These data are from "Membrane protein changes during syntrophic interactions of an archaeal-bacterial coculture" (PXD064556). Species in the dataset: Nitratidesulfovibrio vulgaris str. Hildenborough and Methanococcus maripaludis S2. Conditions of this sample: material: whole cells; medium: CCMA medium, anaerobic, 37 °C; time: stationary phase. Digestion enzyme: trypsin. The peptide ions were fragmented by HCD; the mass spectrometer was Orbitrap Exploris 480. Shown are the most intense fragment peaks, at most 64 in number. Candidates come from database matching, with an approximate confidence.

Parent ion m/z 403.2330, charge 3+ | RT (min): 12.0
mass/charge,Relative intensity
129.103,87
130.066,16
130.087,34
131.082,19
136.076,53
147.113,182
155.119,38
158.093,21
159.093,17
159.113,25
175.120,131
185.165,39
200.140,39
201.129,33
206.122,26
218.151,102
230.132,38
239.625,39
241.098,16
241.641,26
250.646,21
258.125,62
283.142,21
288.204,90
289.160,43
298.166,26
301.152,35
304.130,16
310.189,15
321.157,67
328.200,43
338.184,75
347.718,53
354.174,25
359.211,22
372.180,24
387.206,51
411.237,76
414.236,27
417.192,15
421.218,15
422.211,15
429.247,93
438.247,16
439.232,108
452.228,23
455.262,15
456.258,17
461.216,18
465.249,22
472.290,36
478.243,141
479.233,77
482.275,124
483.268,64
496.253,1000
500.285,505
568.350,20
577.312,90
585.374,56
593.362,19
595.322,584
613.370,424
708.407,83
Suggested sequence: KAQTAIVGTYR
How sure: near certain
Elemental formula: C53H90N16O16; Monoisotopic mass: 1206.6721 Da; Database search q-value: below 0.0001; Source protein: Large ribosomal subunit protein uL6 (rpl6, Q6LXD7); Protein's organism: Methanococcus maripaludis; Order taken from the database: K1-A2
Fragment annotation:
496.253,y4
595.322,y5
500.285,b5
613.370,b6
478.243,y4-H2O
175.120,y1
482.275,b5-H2O
439.232,y3
429.247,b4
577.312,y5-H2O
708.407,y6
411.237,b4-H2O
338.184,y2
321.157,y2-NH3
585.374,a6
136.076,imm. Y
347.718,b7-H2O^2+
328.200,b3
289.160,y5-H2O^2+
200.140,b2
239.625,y4-H2O^2+
472.290,a5
301.152,int. AQT
414.236,int. QTAI
206.122,b4-H2O^2+
241.641,b5-H2O^2+
298.166,y5^2+
250.646,b5^2+
158.093,y1-NH3
283.142,int. AQT-H2O
421.218,y3-H2O
310.189,b3-H2O